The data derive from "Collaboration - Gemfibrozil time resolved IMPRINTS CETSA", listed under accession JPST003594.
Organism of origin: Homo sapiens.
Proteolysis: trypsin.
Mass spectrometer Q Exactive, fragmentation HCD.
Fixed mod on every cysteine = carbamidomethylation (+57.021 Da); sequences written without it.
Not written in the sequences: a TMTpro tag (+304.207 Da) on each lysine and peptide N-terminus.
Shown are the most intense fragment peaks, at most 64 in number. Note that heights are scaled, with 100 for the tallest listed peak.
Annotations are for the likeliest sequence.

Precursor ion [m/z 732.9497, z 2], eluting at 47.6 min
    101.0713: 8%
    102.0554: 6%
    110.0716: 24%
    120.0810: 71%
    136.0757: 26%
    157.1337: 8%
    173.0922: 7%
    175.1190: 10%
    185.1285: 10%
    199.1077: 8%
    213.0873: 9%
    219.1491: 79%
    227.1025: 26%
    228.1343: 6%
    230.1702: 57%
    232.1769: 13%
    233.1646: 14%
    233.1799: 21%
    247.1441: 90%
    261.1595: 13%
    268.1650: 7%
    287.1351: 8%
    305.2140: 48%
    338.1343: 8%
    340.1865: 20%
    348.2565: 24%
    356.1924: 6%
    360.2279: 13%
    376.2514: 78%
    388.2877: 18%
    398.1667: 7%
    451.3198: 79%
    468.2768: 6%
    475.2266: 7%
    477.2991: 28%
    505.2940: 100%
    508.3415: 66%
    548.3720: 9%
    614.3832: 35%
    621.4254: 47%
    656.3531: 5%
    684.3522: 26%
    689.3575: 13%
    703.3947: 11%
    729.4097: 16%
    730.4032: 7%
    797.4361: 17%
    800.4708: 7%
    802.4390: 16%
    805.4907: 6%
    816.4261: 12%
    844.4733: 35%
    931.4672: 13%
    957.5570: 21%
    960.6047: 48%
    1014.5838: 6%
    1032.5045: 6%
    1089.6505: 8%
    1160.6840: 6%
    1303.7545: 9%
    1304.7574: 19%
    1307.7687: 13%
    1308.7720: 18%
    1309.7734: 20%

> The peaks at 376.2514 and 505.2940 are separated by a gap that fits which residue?
It works out to 129.0426, which fits glutamate (E) (residue mass 129.0426).

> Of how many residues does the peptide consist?
8 residues in total.

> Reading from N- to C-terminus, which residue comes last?
Lysine, symbol K.

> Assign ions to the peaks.
451.3198 [y1 +K], 508.3415 [y2 +G], 621.4254 [y3 +L], 960.6047 [y6 +PEI], 1089.6505 [y7 +E], 376.2514 [b1 +A], 505.2940 [b2 +E], 844.4733 [b5 +PEI], 957.5570 [b6 +L], 1014.5838 [b7 +G], 348.2565 [a1], 477.2991 [a2], 340.1865 [internal PEI], 102.0554 [immonium E], 305.2140 [intact tag]

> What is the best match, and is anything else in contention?
AEPEILGK (98%)

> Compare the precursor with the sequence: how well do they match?
The theoretical value, m/z 732.9495, yields a relative error of +0.3 ppm.